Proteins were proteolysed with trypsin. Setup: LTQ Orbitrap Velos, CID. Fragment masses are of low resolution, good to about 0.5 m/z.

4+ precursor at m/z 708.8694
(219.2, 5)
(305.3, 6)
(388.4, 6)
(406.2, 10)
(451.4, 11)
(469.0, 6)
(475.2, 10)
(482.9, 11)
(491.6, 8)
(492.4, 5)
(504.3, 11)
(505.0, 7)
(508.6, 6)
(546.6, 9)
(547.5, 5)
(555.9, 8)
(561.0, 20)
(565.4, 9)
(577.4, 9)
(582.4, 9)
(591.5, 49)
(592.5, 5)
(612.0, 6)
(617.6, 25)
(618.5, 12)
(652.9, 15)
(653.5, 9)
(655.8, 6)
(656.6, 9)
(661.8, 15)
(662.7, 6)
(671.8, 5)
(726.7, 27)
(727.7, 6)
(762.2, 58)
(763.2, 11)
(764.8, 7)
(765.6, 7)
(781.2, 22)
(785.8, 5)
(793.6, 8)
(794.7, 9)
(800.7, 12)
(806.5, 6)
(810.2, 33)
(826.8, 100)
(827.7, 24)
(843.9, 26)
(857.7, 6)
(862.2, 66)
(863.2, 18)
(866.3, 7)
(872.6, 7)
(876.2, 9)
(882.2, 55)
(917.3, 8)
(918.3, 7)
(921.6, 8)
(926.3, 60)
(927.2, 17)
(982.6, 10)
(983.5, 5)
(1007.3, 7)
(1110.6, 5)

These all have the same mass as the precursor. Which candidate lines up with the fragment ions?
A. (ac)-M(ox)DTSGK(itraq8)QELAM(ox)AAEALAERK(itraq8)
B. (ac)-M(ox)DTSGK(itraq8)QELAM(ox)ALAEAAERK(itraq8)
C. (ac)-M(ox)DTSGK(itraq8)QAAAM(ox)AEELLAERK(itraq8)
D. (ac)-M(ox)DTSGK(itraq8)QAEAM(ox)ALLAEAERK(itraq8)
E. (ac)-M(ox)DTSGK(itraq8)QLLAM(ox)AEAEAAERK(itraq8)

Answer: D
How many b and y ions does each candidate match? 19 for A, 19 for B, 21 for C, 28 for D and 19 for E.

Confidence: very strong, 99%
Peak labels:
* 826.8 = y12^2
* 862.2 = y13^2
* 926.3 = y14^2
* 762.2 = y11^2
* 882.2 = y19^3
* 591.5 = b8^2
* 810.2 = y17^3
* 726.7 = y10^2
* 617.6 = y8^2 or y14^3
* 781.2 = y16^3
* 561.0 = y7^2
* 652.9 = y9^2
* 800.7 = b12^2
* 504.3 = y6^2
* 451.4 = y1
* 406.2 = b3
* 475.2 = b4-H2O
* 982.6 = b6
* 555.9 = b7^2
* 491.6 = b6^2
* 764.8 = b11^2
* 469.0 = y5^2
* 305.3 = b2
* 655.8 = b9^2
* 1110.6 = b7
* 983.5 = b6+i